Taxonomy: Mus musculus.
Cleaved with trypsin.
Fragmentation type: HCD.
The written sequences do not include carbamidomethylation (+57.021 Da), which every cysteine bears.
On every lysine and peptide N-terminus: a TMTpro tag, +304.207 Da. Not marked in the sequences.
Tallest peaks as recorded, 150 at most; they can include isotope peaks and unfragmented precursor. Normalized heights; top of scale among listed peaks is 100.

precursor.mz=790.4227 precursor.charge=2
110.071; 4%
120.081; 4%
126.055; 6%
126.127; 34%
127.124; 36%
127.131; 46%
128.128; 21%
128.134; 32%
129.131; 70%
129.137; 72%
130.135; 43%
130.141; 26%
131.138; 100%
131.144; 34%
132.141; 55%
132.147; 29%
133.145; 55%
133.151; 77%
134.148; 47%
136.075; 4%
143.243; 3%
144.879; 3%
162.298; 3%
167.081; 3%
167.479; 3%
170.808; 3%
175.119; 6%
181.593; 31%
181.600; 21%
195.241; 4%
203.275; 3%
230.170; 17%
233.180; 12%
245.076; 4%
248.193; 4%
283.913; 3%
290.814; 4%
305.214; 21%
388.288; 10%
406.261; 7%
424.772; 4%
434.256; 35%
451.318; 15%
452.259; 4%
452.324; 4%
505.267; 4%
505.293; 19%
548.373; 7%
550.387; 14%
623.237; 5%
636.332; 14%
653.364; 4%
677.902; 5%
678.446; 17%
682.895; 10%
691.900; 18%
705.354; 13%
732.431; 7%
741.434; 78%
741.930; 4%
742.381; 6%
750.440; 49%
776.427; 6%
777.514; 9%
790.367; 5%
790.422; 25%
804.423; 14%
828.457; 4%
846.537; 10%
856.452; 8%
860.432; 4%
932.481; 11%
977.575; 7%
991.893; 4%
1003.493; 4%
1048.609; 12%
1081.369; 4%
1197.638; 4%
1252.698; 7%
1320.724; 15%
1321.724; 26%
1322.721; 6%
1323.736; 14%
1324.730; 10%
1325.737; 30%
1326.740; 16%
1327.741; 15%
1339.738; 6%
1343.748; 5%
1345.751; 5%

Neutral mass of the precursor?
1578.831 Da, from (m/z − 1.00728) × 2.

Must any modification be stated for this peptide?
Yes (phosphorylation on S4).

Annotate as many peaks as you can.
reporter (126.127), reporter (127.124), reporter (127.131), reporter (128.128), reporter (128.134), reporter (129.131), reporter (129.137), reporter (130.135), reporter (130.141), reporter (131.138), reporter (131.144), reporter (132.141), reporter (132.147), reporter (133.145), reporter (133.151), reporter (134.148), whole tag (305.214), a1 (406.261), b1 (434.256), b2 (505.293), y2 (550.387), b3 (636.332), y3 (678.446), b7-H3PO4++ (682.895), b4-H3PO4 (705.354), parent-H3PO4++ (741.434), parent-H3PO4++ isotope (741.930), y4 (777.514), parent++ (790.422), b5-H3PO4 (804.423), y5-H3PO4 (846.537), b6-H3PO4 (932.481), y6-H3PO4 (977.575), y7-H3PO4 (1048.609)

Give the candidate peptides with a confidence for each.
EAMS[+79.9663]VQKV
Match probability: 0.99